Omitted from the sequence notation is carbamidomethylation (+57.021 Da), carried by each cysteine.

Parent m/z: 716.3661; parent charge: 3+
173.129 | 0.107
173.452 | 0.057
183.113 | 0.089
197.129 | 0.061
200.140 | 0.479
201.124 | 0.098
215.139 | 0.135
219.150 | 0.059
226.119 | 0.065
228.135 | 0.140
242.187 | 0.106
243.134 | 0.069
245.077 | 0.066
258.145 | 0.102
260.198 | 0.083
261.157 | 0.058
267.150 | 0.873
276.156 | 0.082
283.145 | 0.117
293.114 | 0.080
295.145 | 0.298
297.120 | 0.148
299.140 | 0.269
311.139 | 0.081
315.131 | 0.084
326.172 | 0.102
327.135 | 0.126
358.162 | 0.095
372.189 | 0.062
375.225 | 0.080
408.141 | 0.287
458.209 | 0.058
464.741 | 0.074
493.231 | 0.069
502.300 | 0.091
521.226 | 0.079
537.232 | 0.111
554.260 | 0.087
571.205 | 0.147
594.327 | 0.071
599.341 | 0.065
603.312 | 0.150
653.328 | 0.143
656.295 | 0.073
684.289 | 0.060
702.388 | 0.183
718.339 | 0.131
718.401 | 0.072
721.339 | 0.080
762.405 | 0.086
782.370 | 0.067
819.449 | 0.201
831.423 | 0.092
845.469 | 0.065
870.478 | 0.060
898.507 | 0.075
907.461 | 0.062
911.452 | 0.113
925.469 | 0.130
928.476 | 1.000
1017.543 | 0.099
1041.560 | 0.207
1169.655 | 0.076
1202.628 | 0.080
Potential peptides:
1. FFYYEDLKIPLDNNVEK [0.90]
Formula: C102H147N21O30
Theoretical neutral mass: 2146.0623 Da
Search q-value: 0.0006
Neutral mass: 2146.076 Da
Order not shown by the fragments: Y4-L7, E16-K17
Peak identities: 258.145 [y2-18], 267.150 [a2], 276.156 [y2], 295.145 [b2], 326.172 [int(PLD)], 358.162 [int(EDL)], 375.225 [y3], 408.141 [int(YED)], 458.209 [b3], 464.741 [y8^2], 521.226 [int(YEDL)], 554.260 [int(PLDNN)], 571.205 [int(YYED)], 603.312 [y5], 653.328 [int(PLDNNV)], 718.339 [y6], 831.423 [y7], 911.452 [y8-17], 928.476 [y8], 1041.560 [y9], 1169.655 [y10]

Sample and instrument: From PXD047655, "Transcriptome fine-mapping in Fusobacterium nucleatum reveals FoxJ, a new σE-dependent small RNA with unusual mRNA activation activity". organism=Fusobacterium nucleatum subsp. nucleatum ATCC 23726. Sample details: strain: ATCC 23726; material: cells; genome: NZ_CP028109.1. Digest: trypsin. Acquired on Orbitrap Fusion with HCD.